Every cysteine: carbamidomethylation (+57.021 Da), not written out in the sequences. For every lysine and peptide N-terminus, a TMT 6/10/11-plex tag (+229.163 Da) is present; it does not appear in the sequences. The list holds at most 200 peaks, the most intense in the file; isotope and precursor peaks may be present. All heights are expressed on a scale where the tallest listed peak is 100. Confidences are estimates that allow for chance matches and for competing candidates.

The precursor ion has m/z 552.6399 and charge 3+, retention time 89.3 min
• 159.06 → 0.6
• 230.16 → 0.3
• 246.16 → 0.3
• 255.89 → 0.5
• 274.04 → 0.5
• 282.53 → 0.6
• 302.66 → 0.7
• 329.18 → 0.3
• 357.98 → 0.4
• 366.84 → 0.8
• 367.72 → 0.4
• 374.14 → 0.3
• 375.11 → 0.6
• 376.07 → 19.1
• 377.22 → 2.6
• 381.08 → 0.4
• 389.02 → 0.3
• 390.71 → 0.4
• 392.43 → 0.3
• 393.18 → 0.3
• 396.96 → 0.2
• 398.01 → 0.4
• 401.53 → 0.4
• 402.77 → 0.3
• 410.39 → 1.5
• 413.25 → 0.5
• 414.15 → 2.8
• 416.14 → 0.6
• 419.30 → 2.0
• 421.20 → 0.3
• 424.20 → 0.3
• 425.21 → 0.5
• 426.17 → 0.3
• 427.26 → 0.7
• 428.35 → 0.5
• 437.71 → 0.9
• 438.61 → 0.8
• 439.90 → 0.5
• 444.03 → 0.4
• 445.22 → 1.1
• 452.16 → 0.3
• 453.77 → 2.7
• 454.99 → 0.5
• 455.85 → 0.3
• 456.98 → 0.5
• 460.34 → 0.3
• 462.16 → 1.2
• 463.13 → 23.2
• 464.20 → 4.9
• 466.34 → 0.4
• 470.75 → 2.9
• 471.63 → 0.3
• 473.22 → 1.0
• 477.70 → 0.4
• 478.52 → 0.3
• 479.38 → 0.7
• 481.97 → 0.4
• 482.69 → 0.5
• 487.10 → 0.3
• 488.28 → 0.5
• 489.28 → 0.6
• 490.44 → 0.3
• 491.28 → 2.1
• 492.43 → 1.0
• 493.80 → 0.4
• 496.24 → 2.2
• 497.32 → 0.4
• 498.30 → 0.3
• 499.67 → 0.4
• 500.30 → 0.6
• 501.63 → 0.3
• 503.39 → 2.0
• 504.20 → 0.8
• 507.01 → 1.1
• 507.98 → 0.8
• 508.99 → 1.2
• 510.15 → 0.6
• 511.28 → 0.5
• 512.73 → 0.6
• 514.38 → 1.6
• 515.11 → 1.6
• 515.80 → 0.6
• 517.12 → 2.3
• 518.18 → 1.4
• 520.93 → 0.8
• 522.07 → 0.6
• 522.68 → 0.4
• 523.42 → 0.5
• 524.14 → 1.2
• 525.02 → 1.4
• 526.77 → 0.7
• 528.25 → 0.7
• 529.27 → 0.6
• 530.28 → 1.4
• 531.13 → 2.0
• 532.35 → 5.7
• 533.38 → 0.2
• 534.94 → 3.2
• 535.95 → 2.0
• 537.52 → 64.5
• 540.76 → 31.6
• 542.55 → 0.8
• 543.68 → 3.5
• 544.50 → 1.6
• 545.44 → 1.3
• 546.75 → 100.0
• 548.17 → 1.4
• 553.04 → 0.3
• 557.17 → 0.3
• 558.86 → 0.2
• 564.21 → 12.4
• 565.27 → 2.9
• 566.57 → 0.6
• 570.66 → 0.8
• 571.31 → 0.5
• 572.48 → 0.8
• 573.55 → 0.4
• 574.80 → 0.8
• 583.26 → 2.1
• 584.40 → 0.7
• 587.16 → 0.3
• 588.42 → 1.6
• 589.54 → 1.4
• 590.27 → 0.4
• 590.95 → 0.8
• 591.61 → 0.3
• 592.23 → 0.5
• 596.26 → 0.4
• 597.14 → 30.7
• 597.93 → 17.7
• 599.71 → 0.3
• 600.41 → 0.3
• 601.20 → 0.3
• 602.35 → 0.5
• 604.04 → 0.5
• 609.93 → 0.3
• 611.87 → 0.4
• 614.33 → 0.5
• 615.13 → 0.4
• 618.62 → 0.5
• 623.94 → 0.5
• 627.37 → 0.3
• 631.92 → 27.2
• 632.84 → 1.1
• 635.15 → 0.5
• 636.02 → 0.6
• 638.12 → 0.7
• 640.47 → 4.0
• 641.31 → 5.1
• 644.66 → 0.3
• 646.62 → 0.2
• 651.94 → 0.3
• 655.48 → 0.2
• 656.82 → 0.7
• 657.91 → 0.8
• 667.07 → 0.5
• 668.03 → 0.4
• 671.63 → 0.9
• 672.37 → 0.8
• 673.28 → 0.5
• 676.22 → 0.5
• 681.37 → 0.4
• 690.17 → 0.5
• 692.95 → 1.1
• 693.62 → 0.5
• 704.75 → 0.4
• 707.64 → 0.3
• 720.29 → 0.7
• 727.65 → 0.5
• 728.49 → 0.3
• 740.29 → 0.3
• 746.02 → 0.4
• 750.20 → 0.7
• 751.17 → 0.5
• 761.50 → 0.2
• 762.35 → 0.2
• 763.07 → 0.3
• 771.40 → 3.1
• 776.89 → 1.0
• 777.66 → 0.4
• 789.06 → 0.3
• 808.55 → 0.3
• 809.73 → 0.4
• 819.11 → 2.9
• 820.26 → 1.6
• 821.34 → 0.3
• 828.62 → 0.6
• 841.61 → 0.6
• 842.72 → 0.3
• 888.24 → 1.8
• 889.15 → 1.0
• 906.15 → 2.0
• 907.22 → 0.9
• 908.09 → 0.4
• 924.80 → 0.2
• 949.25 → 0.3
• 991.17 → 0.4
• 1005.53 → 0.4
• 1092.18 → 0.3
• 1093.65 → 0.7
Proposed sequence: DLDVFSWTSK (99%)
Modified residues: only the fixed ones | Molecular formula: C71[13C]8H120N14[15N]2O22 | Precursor mass error: +0.4 ppm | Explained intensity: 39% | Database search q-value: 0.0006 | Protein: E3 ubiquitin-protein ligase MYCBP2 (Mycbp2, Q7TPH6)
Assigned peaks:
b7-H2O++ 537.52
b8++ 597.14
b9-H2O++ 631.92
y2 463.13
y1 376.07
y3 564.21
y2 M+1 464.20
y3 M+1 565.27
b6++ 453.77
y1 M+1 377.22

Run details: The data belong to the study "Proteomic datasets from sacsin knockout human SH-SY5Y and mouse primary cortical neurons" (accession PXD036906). The sample under study is from Mus musculus. The proteins underwent trypsin digestion. Fragmentation method: CID. Fragment m/z values are accurate only to about 0.5.